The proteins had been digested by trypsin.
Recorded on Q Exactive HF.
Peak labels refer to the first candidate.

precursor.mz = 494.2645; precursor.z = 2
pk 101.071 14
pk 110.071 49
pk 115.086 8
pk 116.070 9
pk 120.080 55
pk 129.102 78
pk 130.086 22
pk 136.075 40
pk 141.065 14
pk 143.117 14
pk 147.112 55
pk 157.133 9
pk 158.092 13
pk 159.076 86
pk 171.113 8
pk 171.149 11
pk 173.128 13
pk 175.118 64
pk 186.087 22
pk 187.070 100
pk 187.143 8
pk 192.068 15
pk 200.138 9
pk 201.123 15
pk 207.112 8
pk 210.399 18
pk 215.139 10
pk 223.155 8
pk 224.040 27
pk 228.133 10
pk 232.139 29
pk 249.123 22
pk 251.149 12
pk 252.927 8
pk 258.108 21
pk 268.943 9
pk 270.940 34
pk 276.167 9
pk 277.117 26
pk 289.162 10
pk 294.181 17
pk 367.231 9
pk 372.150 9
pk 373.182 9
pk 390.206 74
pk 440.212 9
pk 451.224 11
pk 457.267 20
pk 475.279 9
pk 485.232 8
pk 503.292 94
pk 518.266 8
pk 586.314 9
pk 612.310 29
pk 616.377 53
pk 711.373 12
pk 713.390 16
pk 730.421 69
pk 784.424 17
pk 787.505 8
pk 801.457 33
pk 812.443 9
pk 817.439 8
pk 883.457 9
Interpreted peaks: 187.070 [b2], 503.292 [y4], 159.076 [a2], 390.206 [y3], 730.421 [y6], 175.118 [y1], 616.377 [y5], 801.457 [y7], 186.087 [internal-AN], 258.108 [b3], 784.424 [y7-NH3], 713.390 [y6-NH3], 158.092 [y1-NH3], 215.139 [internal-LT], 289.162 [y2], 228.133 [internal-NL], 372.150 [b4], 373.182 [y3-NH3], 200.138 [internal-NL-CO], 187.143 [internal-LT-CO], 485.232 [b5]
Putative peptide: DAANLLTNR (firm, 99%)
Molecular formula: C40H70N14O15 | Share of listed intensity explained: 48% | Bond coverage: 7 of 8 | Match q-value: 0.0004 | Observed mass: 986.514 Da